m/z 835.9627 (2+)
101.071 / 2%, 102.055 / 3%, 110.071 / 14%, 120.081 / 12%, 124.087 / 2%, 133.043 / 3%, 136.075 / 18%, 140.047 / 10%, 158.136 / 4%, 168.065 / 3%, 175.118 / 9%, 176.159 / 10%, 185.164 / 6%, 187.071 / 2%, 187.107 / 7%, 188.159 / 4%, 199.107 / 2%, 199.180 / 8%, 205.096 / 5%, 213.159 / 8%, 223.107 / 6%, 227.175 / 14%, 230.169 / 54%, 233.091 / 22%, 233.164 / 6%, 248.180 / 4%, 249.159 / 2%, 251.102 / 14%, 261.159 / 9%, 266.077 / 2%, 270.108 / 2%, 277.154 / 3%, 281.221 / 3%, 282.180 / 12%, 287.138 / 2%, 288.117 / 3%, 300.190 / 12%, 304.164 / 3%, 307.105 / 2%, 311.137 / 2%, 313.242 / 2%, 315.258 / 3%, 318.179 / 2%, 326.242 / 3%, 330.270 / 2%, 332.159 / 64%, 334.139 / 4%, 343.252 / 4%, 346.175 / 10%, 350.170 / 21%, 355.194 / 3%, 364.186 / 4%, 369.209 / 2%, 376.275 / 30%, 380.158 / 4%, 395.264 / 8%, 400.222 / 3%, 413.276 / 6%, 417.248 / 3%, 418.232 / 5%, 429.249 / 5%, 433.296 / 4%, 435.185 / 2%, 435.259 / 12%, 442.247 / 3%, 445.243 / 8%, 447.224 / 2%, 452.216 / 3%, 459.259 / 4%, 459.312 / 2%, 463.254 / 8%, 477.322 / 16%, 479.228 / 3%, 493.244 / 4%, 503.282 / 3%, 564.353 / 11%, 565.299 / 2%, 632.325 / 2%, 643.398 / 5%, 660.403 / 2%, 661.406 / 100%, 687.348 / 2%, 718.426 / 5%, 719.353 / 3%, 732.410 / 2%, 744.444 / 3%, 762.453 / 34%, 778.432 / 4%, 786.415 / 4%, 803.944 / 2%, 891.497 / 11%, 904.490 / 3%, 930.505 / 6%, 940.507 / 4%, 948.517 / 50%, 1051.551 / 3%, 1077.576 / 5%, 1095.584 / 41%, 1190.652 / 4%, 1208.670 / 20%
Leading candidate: YSVILFGETPSTK[TMT6plex]
Assignment confidence: 0.99
Chemical formula: C75[13C]4H124N15[15N]O23
Precursor mass error: -1.3 ppm
Share of listed intensity explained: 77%
Backbone bonds with an ion: 11 of 12
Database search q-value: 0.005
Order not shown by the fragments: Y1-S2
Peak annotations:
102.055: Imm-E
120.081: Imm-F
136.075: Imm-Y
185.164: int. VI-CO
187.071: int. GE
187.107: int. SV
199.107: int. TP
199.180: int. IL-CO
205.096: int. FG
213.159: int. VI
223.107: a2
227.175: int. IL
230.169: intact tag
233.091: b2-H2O
233.164: int. LF-CO
251.102: b2
261.159: int. LF
270.108: int. GET-H2O
282.180: int. SVI-H2O
288.117: int. GET
300.190: int. SVI
318.179: int. LFG
326.242: int. VIL
332.159: b3-H2O
334.139: int. FGE
350.170: b3
376.275: y1
413.276: int. SVIL
435.185: int. FGET
435.259: a4
445.243: b4-H2O
447.224: int. LFGE
459.312: y2-H2O
463.254: b4
477.322: y2
564.353: y3
643.398: y4-H2O
661.406: y4
744.444: y5-H2O
762.453: y5
891.497: y6
930.505: y7-H2O
948.517: y7
1077.576: y8-H2O
1095.584: y8
1190.652: y9-H2O
1208.670: y9

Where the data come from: Source organism: Nematostella vectensis. Sample conditions: material: decellularized mesoglea (extracellular matrix). Enzymatic digestion was performed using trypsin. The spectra were recorded on Q Exactive.